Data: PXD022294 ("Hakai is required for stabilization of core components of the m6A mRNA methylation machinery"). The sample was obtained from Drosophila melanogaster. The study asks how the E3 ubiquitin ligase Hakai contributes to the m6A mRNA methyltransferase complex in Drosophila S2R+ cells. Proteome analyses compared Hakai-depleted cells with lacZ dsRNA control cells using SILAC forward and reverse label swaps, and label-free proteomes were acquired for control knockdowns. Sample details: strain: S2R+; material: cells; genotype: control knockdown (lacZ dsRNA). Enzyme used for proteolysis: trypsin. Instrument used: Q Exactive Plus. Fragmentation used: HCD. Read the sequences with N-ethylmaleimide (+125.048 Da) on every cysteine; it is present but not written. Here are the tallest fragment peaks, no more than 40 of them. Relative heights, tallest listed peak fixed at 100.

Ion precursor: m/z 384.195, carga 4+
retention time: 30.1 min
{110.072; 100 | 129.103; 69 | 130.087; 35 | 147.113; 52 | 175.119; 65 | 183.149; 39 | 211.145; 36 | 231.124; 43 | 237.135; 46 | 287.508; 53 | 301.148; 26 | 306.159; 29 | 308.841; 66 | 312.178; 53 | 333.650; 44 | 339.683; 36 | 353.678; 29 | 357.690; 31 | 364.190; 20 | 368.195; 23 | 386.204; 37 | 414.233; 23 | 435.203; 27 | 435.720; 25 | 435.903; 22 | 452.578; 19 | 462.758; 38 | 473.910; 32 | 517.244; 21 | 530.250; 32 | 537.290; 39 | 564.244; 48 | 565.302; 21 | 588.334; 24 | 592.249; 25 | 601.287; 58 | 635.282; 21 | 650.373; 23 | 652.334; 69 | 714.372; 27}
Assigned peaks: 110.072: H immonium | 308.841: y8+++ | 175.119: y1 | 601.287: y5 | 312.178: y2 | 537.290: y5-CH4SO | 462.758: y8++ | 473.910: y12+++ | 530.250: y4 | 357.690: y6++ | 714.372: y6 | 301.148: y5++ | 592.249: b5-H2O | 650.373: y6-CH4SO | 414.233: y7++ | 368.195: prec-CH4SO++++
Rank 1: NDDKHPLIAAM[+15.9949]HR, 0.99
Formula: C64H104N22O20S | Bond coverage: 8 of 12 | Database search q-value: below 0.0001 | Species: Drosophila melanogaster